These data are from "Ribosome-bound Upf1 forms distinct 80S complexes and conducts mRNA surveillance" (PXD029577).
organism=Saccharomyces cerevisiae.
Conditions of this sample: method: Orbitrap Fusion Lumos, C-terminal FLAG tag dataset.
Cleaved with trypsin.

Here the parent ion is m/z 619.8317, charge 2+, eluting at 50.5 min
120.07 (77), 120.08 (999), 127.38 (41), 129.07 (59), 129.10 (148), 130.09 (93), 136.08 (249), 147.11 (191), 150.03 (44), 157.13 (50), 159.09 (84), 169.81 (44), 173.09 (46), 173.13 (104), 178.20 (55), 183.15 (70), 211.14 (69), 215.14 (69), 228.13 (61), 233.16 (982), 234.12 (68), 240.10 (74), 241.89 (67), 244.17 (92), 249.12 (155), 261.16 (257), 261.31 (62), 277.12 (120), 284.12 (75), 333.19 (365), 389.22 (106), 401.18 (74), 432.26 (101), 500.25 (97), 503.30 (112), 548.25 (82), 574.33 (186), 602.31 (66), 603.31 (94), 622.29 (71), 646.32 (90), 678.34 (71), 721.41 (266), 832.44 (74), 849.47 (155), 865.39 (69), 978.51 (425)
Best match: FLEQFAAVWK, probability 0.99
Chemical formula: C62H87N13O14
Theoretical neutral mass: 1237.6495 Da
Share of listed intensity explained: 66%
Cleavages seen: 8 of 9
Protein: DNA polymerase epsilon subunit B (DPB2, P24482)
Order not shown by the fragments: F1-L2
Identified fragments:
ion	m/z
F immonium	120.08
y1-H2O	129.10
y1-NH3	130.09
y1	147.11
W immonium	159.09
a2	233.16
b2	261.16
y2	333.19
int(FAAV)	389.22
y3	432.26
b4-H2O	500.25
y4	503.30
y5	574.33
y6	721.41
y7-NH3	832.44
y7	849.47
y8	978.51